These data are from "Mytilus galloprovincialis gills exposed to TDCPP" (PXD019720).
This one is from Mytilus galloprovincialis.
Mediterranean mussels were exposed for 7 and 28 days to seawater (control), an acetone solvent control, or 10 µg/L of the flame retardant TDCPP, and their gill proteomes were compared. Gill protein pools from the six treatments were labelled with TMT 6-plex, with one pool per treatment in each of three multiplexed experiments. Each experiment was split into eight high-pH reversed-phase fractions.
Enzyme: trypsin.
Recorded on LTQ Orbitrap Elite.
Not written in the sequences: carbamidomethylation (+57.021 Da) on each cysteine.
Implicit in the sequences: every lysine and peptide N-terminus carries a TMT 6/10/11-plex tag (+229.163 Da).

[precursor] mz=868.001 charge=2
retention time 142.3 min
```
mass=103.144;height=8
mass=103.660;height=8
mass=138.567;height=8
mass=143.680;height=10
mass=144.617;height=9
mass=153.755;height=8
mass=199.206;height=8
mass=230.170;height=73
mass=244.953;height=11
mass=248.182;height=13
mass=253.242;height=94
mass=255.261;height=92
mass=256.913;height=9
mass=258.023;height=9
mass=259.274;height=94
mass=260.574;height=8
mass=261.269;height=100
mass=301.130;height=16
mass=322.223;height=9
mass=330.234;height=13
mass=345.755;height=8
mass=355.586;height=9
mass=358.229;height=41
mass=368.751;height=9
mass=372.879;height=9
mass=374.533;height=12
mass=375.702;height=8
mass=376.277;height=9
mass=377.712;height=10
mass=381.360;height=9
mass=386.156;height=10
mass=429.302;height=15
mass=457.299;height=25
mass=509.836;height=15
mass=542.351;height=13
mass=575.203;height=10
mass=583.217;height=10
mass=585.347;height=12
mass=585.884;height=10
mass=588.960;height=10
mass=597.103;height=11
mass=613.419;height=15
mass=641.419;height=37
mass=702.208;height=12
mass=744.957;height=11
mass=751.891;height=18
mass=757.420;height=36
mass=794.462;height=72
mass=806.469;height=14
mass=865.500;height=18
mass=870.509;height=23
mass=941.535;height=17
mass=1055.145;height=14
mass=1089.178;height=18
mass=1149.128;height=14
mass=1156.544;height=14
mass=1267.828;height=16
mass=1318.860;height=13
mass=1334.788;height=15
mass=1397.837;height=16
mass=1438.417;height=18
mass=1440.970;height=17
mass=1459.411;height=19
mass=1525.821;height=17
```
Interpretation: QVWNLAPYGTK (0.99)
Elemental formula: C76[13C]8H129N17[15N]2O20
Bonds covered: 6 of 10
Taxon: Mytilus galloprovincialis
Measured neutral mass: 1733.987 Da
Stretches of unproven order: W3-N4, P7-T10
Fragment annotation: y(1) 376.277, y(5) 794.462, y(6) 865.500, b(1) 358.229, b(2) 457.299, b(4) 757.420, b(5) 870.509, b(6) 941.535, a(1) 330.234, a(2) 429.302, tag ion 230.170